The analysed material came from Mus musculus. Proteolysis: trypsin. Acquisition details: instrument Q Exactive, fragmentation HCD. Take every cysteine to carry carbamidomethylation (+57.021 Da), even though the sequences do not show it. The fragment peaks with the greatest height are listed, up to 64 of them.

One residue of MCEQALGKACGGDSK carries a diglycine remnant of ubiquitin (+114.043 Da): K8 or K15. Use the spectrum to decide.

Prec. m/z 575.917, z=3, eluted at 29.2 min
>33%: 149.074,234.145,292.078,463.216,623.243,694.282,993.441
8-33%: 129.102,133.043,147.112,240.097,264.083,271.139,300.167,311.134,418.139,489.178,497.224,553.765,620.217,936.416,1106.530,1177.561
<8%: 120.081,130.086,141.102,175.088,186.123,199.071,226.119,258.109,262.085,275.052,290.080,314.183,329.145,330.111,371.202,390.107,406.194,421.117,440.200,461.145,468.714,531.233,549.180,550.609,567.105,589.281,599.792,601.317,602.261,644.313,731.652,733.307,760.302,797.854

Putting the modification on K8 matches y2 at 234.145, y6 at 623.243 and y7 at 694.282; putting it on K15 does not. Position of the modification: K8. Written out: MCEQALGK(gg)ACGGDSK.

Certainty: firm, 99%
Explained peaks: y7 694.282, y2 234.145, y9 993.441, y6 623.243, b2 292.078, y5 463.216, y1-18 129.102, y10 1106.530, int. CEQA 489.178, int. CEQ 418.139, y9(2+) 497.224, a2 264.083, y8 936.416, y11 1177.561, int. EQ-18 240.097, b5 620.217, int. EQA-18 311.134, y1 147.112, int. GK(gg) 300.167, imm(C(cam)) 133.043, y10(2+) 553.765, y8(2+) 468.714, y14(2+) 797.854, b6 733.307, y1-17 130.086, int. CE-28 262.085, b4 549.180, int. CE 290.080, y11(2+) 589.281, b3 421.117, int. GK(gg)AC 531.233, y12-18(2+) 644.313, int. GK(gg)A 371.202, int. CGGD 390.107, int. EQ 258.109, int. EQA 329.145, y4 406.194, int. K(gg)A 314.183, y3(2+) 175.088